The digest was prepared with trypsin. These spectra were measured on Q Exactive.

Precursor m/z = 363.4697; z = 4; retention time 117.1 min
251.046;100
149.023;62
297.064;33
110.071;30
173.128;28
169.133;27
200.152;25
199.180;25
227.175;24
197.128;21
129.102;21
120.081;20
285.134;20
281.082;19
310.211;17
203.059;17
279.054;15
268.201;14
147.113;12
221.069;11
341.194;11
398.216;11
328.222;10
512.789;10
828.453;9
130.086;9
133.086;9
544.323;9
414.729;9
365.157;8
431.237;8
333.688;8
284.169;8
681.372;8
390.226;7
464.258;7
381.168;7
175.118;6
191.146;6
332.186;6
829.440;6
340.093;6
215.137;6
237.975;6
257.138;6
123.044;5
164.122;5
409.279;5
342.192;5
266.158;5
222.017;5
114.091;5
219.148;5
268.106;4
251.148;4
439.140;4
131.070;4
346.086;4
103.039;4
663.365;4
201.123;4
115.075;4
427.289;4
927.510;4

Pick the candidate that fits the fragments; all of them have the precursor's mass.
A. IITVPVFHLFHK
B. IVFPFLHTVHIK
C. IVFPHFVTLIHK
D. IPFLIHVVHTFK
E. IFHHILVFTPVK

A, that is, IITVPVFHLFHK. Matches among the b and y ions: 15 for A, 1 for B, 2 for C, 1 for D and 2 for E.

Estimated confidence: 99%
Ion assignments: {"immonium H": 110.071, "immonium F": 120.081, "y1-H2O": 129.102, "y1-NH3": 130.086, "y1": 147.113, "a2": 199.180, "b2": 227.175, "y2-H2O": 266.158, "y2": 284.169, "b3-H2O": 310.211, "b3": 328.222, "y5++": 341.194, "y8+++": 342.192, "internal-FHL": 398.216, "b4-H2O": 409.279, "y6++": 414.729, "b4": 427.289, "y3": 431.237, "y7++": 464.258, "y8++": 512.789, "y4": 544.323, "y5": 681.372, "y6": 828.453, "y7": 927.510}